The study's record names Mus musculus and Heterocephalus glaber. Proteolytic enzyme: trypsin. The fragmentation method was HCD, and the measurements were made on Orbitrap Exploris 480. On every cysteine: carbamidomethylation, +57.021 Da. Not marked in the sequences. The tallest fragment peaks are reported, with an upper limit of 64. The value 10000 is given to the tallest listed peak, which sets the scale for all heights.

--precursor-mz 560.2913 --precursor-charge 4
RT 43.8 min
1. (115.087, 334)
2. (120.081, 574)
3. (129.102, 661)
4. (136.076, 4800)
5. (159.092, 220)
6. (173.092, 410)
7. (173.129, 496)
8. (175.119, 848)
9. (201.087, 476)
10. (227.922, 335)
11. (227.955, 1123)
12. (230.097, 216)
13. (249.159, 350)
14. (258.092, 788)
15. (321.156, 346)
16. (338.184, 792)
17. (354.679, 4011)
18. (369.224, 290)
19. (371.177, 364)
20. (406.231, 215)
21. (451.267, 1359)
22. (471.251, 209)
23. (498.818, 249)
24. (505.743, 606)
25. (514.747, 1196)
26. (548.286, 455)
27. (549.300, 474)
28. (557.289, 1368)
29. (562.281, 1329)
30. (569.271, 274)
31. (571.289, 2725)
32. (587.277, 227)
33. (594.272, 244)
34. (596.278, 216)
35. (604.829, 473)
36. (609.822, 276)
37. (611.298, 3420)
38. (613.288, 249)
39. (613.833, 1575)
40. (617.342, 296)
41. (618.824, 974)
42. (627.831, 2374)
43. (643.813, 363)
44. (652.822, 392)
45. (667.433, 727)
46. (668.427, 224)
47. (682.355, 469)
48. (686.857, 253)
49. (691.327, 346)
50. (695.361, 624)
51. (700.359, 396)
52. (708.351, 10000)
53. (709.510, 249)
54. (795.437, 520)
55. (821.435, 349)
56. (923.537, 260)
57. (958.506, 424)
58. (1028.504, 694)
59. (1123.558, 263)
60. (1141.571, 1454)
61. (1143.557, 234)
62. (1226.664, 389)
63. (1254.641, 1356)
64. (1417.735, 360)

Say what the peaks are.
[(175.119, "y1 +R"), (338.184, "y2 +Y"), (451.267, "y3 +I"), (611.298, "y4 +C"), (708.351, "y5 +P"), (354.679, "y5^2+"), (821.435, "y6 +L"), (549.300, "y8^2+ +IY"), (201.087, "b2 +EA"), (514.747, "b9^2+"), (1141.571, "b10 +I"), (571.289, "b10^2+"), (627.831, "b11^2+ +I"), (321.156, "y2-NH3"), (594.272, "y4-NH3"), (691.327, "y5-NH3"), (505.743, "b9-H2O^2+"), (1123.558, "b10-H2O"), (562.281, "b10-H2O^2+"), (618.824, "b11-H2O^2+"), (700.359, "b12-H2O^2+"), (173.092, "a2"), (230.097, "internal PC-CO"), (258.092, "internal PC"), (371.177, "internal LPC"), (136.076, "Y immonium")]

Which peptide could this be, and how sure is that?
EAMKGPREEIIYLPCIYR (99%)

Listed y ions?
y1, y2, y3, y4, y5, y6 and y8.